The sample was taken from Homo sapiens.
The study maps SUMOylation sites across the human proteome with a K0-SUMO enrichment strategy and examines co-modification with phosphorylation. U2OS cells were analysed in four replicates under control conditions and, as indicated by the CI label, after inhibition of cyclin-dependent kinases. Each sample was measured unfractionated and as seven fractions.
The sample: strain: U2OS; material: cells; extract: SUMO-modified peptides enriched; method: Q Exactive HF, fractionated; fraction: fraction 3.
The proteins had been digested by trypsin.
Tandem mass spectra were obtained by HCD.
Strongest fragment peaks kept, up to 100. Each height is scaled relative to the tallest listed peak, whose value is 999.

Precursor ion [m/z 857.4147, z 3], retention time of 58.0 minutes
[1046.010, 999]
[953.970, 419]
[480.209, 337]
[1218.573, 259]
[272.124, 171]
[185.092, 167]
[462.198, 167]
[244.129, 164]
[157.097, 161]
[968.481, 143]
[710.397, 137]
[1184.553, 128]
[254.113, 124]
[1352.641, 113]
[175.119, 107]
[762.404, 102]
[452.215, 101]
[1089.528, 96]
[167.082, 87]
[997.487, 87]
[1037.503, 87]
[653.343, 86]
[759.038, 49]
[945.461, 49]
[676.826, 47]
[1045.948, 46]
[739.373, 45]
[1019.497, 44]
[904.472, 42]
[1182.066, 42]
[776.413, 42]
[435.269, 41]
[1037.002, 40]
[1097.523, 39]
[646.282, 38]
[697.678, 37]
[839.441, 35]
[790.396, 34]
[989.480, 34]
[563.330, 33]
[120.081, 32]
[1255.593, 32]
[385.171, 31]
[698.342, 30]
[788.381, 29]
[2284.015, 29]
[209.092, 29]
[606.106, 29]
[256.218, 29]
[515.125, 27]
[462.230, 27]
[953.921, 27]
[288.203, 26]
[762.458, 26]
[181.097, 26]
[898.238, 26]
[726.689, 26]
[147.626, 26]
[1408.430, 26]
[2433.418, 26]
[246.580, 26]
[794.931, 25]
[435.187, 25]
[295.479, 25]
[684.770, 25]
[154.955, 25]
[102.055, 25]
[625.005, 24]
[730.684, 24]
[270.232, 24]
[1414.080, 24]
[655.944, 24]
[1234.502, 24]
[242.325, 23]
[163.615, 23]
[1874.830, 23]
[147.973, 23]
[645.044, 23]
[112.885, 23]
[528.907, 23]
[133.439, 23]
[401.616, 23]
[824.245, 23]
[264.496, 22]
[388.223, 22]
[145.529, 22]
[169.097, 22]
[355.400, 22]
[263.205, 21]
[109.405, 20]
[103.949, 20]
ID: (pyro)-QPSPSPSPTERAPASEEEFQFLR
Probability: 99%
Precursor mass error: +5.4 ppm
Share of listed intensity explained: 72%
Protein match: Protein PML (PML, P29590)
Taxon: Homo sapiens
Precursor neutral mass: 2569.222 Da
Peak identities: 102.055 (E immonium), 120.081 (F immonium), 157.097 (internal PS-CO), 167.082 (internal PS-H2O), 169.097 (internal AP), 175.119 (y_1), 181.097 (a_2), 185.092 (internal PS), 209.092 (b_2), 254.113 (internal SPS-H2O), 272.124 (internal SPS), 288.203 (y_2), 385.171 (internal PASE), 435.269 (y_3), 452.215 (a_5), 462.198 (b_5-H2O), 480.209 (b_5), 563.330 (y_4), 646.282 (b_7-H2O), 676.826 (y_11²⁺), 710.397 (y_5), 759.038 (y_20³⁺), 790.396 (y_13²⁺), 839.441 (y_6), 945.461 (y_16-NH3²⁺), 953.970 (y_16²⁺), 968.481 (y_7), 997.487 (y_17²⁺), 1037.002 (y_18-H2O²⁺), 1037.503 (y_18-NH3²⁺), 1046.010 (y_18²⁺), 1089.528 (y_19²⁺), 1097.523 (y_8), 1184.553 (y_9), 1218.573 (b_12), 1255.593 (y_10), 1352.641 (y_11)